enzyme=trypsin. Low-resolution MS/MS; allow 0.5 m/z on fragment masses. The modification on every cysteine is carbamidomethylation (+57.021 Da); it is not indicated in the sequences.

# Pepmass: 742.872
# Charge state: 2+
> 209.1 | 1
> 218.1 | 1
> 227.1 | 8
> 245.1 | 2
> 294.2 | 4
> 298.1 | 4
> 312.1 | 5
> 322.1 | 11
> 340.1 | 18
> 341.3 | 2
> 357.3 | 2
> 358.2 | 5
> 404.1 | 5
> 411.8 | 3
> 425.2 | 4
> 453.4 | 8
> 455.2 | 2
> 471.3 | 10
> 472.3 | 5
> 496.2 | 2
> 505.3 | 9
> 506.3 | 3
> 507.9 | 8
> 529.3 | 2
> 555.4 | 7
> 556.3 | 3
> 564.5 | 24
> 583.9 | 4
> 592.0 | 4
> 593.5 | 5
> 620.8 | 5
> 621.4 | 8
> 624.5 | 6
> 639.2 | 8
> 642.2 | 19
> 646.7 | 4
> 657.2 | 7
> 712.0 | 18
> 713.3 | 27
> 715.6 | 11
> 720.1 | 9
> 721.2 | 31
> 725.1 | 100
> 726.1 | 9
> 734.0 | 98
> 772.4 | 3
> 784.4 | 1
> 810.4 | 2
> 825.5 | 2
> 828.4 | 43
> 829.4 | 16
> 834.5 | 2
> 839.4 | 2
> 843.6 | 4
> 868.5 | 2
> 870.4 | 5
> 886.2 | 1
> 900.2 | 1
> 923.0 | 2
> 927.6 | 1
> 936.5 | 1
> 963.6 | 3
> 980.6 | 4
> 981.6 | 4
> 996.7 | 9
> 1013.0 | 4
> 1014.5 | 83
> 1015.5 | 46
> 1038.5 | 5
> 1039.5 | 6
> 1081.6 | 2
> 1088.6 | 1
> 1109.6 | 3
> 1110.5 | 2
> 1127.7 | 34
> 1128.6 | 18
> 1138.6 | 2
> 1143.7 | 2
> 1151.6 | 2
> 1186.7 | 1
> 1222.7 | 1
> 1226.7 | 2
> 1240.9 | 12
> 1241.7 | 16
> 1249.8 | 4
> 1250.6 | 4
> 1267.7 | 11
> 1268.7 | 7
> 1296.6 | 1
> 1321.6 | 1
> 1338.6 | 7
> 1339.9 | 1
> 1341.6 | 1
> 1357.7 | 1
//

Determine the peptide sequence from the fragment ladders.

Neutral precursor mass: 1483.729 Da, from m/z 742.872 at charge 2+.

Take water plus a proton (19.018) as the start and read the y series from the C-terminus:
y ion 404.1: +385.1 = an unresolved gap
y ion 505.3: +101.2 = T
y ion 642.2: +136.9 = H
y ion 713.3: +71.1 = A
y ion 828.4: +115.1 = D
y ion 1014.5: +186.1 = W
y ion 1127.7: +113.2 = L/I
y ion 1240.9: +113.2 = L/I
From the last y ion to the whole peptide (MH+): 243.8 = maybe D + E, or F + P, or L/I + M, or M(+15.99) + P; order not shown

b series, read from the N-terminus, beginning at a proton (1.007):
b2 245.1: +244.1 = maybe D + E, or F + P, or L/I + M, or M(+15.99) + P; order not shown
b3 358.2: +113.1 = L/I
b4 471.3: +113.1 = L/I
b5 657.2: +185.9 = W
b6 772.4: +115.2 = D
b7 843.6: +71.2 = A
b8 980.6: +137.0 = H
b9 1081.6: +101.0 = T
b10 1138.6: +57.0 = G
b11 1267.7: +129.1 = E
b12 1338.6: +70.9 = A
MH+ - H2O - last b ion: 128.1 = K/Q

Together the steps give [244.1 Da]LLWDAHTGEA(K/Q), with each open stretch written as its mass. Leu and Ile weigh the same, so both are written L.

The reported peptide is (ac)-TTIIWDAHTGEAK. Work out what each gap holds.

(ac)-TT weighs 244.106, for the gap of 244.1.
Calculated mass 1483.731 Da; observed 1483.729 Da.

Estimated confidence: 0.85
Labelled peaks: y4 404.1; y5 505.3; y6 642.2; y6^2 322.1; y7 713.3; y7^2 357.3; y8 828.4; y9 1014.5; y9^2 507.9; y10 1127.7; y10^2 564.5; y11 1240.9; b2 245.1; b3 358.2; b4 471.3; b5 657.2; b6 772.4; b7 843.6; b8 980.6; b9 1081.6; b10 1138.6; b11 1267.7; b12 1338.6; y6-18 624.5; y8-18 810.4; y10-18 1109.6; b2-18 227.1; b3-18 340.1; b4-18 453.4; b5-18 639.2; b7-18 825.5; p-18^2 734.0; y5 M+1 506.3; y8 M+1 829.4; y9 M+1 1015.5; y10 M+1 1128.6; b11 M+1 1268.7